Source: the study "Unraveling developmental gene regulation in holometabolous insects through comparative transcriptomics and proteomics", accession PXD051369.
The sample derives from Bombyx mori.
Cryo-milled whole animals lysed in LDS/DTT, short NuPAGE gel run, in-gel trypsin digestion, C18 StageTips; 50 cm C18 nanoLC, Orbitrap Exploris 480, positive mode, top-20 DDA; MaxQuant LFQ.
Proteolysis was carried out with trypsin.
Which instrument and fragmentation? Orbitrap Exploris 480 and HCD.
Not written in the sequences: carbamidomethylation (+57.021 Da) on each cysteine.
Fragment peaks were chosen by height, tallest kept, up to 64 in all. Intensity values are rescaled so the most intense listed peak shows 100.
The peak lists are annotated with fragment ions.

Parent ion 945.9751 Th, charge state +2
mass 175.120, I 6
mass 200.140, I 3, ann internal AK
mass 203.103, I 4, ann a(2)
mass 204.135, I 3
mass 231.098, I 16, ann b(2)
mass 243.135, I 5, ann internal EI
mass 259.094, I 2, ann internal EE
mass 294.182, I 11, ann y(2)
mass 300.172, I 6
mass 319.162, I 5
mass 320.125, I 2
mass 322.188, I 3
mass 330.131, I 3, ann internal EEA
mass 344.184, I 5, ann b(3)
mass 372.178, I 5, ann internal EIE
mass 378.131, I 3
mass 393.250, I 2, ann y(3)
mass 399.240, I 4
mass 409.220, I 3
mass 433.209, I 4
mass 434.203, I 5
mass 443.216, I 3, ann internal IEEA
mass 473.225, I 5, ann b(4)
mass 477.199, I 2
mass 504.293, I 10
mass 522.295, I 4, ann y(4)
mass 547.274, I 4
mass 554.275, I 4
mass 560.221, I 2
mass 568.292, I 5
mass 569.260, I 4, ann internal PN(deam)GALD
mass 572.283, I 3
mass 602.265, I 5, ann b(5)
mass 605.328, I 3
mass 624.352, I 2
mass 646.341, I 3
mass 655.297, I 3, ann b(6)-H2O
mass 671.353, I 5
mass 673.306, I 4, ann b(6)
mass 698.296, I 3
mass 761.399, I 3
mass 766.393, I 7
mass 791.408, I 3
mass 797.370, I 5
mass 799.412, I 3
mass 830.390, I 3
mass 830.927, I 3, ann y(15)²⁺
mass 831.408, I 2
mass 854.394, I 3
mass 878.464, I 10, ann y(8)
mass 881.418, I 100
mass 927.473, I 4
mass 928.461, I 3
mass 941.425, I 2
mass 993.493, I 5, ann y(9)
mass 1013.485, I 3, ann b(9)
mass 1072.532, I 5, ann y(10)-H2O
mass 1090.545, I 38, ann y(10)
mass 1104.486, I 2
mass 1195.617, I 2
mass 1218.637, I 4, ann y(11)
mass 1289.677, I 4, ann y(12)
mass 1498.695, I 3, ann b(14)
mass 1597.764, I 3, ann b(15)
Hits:
1. TEIEEAKPN(deam)GALDEVFK, secure, 99%
PTMs: deamidation on N9
Formula: C83H131N19O31
Monoisotopic mass: 1889.9258 Da
Error: +5.2 ppm
Bonds covered: 11 of 16
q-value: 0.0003
Protein: 27 kDa glycoprotein (Q8T113)
Protein positions: 65-81
Neutral mass: 1889.936 Da